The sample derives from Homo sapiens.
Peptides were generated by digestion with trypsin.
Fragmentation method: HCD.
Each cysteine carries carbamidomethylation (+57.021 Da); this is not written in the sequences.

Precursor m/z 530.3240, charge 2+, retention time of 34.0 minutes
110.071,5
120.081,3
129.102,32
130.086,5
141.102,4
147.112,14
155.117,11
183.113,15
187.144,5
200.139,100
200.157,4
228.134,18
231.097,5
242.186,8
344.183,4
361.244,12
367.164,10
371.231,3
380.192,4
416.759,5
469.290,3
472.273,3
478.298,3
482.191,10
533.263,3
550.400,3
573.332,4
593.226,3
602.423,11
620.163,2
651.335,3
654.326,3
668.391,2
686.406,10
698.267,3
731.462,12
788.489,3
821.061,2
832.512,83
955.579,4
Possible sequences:
  NITELKTLK - 0.99
PTMs: none | Chemical formula: C47H86N12O15 | Calculated mass: 1058.6336 Da | Precursor error: -0.1 ppm | Intensity explained: 72% | Species: Homo sapiens | Neutral mass: 1058.633 Da | Order not fixed by the main ion series: N1-I2, L5-K6, T7-L8
Matched peaks: [(147.112, "y1"), (361.244, "y3"), (602.423, "y5"), (731.462, "y6"), (832.512, "y7"), (416.759, "y7++"), (228.134, "b2"), (129.102, "y1-H2O"), (130.086, "y1-NH3"), (242.186, "y2-H2O"), (200.139, "a2"), (231.097, "int. TE"), (344.183, "int. ITE"), (371.231, "int. ELK"), (472.273, "int. TELK")]